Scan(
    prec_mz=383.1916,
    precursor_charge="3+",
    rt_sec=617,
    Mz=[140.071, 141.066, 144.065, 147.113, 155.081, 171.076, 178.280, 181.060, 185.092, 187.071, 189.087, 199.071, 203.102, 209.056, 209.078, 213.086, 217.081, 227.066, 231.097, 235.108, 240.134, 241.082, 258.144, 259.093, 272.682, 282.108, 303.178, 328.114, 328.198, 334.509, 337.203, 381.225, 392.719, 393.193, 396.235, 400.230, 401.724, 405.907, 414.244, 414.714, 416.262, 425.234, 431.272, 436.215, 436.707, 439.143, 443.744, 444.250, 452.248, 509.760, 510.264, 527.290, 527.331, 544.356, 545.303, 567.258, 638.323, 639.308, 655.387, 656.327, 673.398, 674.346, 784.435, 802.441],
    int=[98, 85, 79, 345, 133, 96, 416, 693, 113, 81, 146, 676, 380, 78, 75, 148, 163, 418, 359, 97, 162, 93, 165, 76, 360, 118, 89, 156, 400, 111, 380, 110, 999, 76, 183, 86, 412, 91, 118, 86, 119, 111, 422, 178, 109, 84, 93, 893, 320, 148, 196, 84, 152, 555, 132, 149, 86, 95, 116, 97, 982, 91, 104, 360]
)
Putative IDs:
1) EDTEELRQK 0.99
Modified residues: none | Molecular formula: C46H78N14O20 | Monoisotopic mass: 1146.5517 Da | Share of listed intensity explained: 56% | Cleavages seen: 7 of 8 | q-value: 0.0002 | Neutral mass: 1146.553 Da
Peaks accounted for:
147.113  y1
203.102  internal TE-CO
213.086  internal TE-H2O
217.081  a2
227.066  b2-H2O
231.097  internal TE
241.082  internal EE-H2O
258.144  y2-NH3
259.093  internal EE
272.682  y4(2+)
328.114  b3-H2O
328.198  y5-H2O(2+)
337.203  y5(2+)
392.719  y6-H2O(2+)
401.724  y6(2+)
414.244  y3-NH3
431.272  y3
452.248  y7(2+)
509.760  y8(2+)
527.290  internal ELRQ
527.331  y4-NH3
544.356  y4
655.387  y5-H2O
673.398  y5
784.435  y6-H2O
802.441  y6

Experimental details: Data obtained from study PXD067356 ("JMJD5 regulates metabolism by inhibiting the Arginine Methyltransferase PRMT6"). Organisms in this study: Homo sapiens and Mus musculus. Sample conditions: genotype: JMJD5 wild type. Digested with trypsin. The spectra come from Orbitrap Fusion Lumos, and fragmentation was by HCD.